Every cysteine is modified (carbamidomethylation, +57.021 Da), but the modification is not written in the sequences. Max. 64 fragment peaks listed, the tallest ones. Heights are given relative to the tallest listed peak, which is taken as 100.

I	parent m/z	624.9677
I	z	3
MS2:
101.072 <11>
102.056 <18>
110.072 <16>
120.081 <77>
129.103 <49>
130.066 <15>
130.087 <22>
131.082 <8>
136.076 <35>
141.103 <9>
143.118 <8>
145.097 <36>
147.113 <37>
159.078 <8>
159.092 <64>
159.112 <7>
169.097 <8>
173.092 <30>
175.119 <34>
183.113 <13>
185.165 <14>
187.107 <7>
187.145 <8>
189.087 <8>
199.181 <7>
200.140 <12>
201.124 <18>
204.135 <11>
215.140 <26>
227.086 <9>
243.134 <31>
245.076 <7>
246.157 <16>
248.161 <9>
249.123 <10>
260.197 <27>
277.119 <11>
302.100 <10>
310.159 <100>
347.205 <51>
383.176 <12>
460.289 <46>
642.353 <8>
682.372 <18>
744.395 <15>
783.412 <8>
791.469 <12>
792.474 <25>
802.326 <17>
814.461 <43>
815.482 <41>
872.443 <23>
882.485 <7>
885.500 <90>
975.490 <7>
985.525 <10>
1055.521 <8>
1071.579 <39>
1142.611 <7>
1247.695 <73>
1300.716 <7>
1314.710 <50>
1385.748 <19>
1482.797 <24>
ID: TAEDEANAWAK[+226.0776]ITAR (confidence 90%)
Elemental formula: C80H125N23O27S
Theoretical neutral mass: 1871.8836 Da
Precursor mass error: -1.2 ppm
Matched intensity: 33%
Bond coverage: 9 of 14
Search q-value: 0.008
Protein: Palmitoyltransferase (Tb11.02.4090, Q385E7)
Location: 89-103
Order taken from the database: T1-A2, E3-N7
What each peak is: y1 175.119; y2 246.157; y3 347.205; y4 460.289; y5 814.461; y6 885.500; y7 1071.579; y8 1142.611; b2 173.092; b8 802.326; a2 145.097; imm. E 102.056; imm. W 159.092

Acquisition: Source organism: Trypanosoma brucei. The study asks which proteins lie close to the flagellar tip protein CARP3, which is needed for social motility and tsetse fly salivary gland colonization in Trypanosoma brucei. Sample conditions: material: cells; time: bloodstream form. Proteins were cut into peptides with trypsin. Spectra were acquired on Q Exactive. Note that fragments of known charge are reported as if singly charged.